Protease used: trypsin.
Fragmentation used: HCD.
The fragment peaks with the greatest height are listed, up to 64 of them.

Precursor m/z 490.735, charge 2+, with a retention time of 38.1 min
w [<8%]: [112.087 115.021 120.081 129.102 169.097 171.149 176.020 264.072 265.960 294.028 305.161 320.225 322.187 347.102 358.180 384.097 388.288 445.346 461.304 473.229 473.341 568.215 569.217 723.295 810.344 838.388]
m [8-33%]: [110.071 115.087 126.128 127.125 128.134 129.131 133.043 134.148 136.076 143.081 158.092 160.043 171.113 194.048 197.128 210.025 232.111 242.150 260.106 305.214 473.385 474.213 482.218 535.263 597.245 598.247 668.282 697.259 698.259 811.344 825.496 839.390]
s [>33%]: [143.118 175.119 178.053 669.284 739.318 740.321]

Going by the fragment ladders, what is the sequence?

Neutral mass 979.455 Da (precursor m/z 490.735, 2+).

With water plus a proton (19.018) as the starting point, the y ladder from the C-terminus reads:
y1 175.119: +156.101 = R
y2 322.187: +147.068 = F
y3 482.218: +160.031 = C(+57.02)
y4 597.245: +115.027 = D
y5 668.282: +71.037 = A
y6 739.318: +71.036 = A
y7 838.388: +99.070 = V
How far from the last y ion to MH+? 142.07 = tentatively A + A

b ladder, read from the N-terminal end, beginning with a proton (1.007):
b2 143.081: +142.074 = tentatively A + A
b3 242.150: +99.069 = V

These steps get as far as (142.074 Da)VAADC[Carbamidomethyl]FR, leaving the gaps open.

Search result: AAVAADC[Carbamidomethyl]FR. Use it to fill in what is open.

The gap of 142.074 is AA, calculated 142.074.
Its calculated mass is 979.455 Da, and the precursor gives 979.455.

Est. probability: 0.99
Assigned peaks: 175.119 y1 +R, 322.187 y2 +F, 482.218 y3 +C[Carbamidomethyl], 597.245 y4 +D, 668.282 y5 +A, 739.318 y6 +A, 838.388 y7 +V, 143.081 b2 +AA, 242.150 b3 +V, 158.092 y1-17, 305.161 y2-17, 115.087 a2, 347.102 internal ADC[Carbamidomethyl], 112.087 Imm-R-17, 120.081 Imm-F, 133.043 Imm-C(cam)